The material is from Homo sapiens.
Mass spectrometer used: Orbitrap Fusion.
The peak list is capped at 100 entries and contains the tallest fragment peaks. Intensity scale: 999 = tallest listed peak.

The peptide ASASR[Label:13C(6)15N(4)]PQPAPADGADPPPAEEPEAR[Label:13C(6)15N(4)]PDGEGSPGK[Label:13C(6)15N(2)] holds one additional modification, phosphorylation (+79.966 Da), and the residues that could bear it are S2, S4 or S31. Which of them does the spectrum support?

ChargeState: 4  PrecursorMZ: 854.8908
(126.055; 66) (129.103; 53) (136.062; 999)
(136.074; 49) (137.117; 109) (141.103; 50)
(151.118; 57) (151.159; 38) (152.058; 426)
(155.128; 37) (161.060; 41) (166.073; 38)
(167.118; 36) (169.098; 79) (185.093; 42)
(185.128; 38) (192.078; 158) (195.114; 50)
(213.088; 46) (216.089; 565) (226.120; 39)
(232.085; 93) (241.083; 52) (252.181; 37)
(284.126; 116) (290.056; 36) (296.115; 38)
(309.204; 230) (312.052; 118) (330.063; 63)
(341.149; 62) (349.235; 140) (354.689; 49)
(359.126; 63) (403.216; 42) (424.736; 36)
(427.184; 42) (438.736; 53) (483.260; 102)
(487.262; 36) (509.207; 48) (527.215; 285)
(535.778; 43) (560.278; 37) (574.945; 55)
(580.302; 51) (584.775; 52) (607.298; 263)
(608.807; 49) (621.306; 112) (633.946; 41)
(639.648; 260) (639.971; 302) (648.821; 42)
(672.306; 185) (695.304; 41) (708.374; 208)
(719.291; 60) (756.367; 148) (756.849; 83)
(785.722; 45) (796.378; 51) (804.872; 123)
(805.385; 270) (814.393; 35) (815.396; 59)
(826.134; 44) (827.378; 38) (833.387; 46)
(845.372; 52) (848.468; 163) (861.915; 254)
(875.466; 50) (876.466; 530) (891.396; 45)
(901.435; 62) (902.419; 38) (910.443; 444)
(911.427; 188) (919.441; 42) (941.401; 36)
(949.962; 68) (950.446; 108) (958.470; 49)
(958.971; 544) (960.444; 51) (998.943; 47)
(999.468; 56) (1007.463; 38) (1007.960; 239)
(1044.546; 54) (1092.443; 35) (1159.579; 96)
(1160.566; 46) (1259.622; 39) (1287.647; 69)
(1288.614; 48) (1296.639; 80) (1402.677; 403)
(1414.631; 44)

It is on S31, making the peptide ASASR[Label:13C(6)15N(4)]PQPAPADGADPPPAEEPEAR[Label:13C(6)15N(4)]PDGEGS[Phospho]PGK[Label:13C(6)15N(2)]. ion(s): b9 at 876.466, y19^2 at 1007.960 and b15 at 1402.677 | fits: S31 | does not fit: S4. Compatible with b9 at 876.466, y19^2 at 1007.960 and b15 at 1402.677: S31. Not compatible: S2.

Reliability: 0.99
Marked peaks:
y19-H3PO4^2: 958.97
b9: 876.47
y18-H3PO4^2: 910.44
b15: 1402.68
int PADGAD: 527.22
y17-H3PO4^2: 861.92
y19^2: 1007.96
y3: 309.20
b7: 708.37
y19^3: 672.31
a9: 848.47
int PAD: 284.13
y7-H3PO4: 621.31
y1-H2O: 137.12
b5: 483.26
b12: 1159.58
y13-H3PO4: 1296.64
int PA: 169.10
b14: 1287.65
int DGAD: 359.13
int PADG: 341.15
y7: 719.29
b11: 1044.55
b9^2: 438.74
int PA-CO: 141.10
int PP: 195.11
b7^2: 354.69
b13^2: 608.81
y19-H2O^2: 998.94
b24^2: 1160.57
y9-H3PO4: 833.39
int DP: 213.09
y11-H3PO4^2: 535.78
b8^2: 403.22
int PAEE: 427.18
y13-H3PO4^2: 648.82
int DP-CO: 185.09
int PQ: 226.12
y1: 155.13
int PP-CO: 167.12
b10^2: 487.26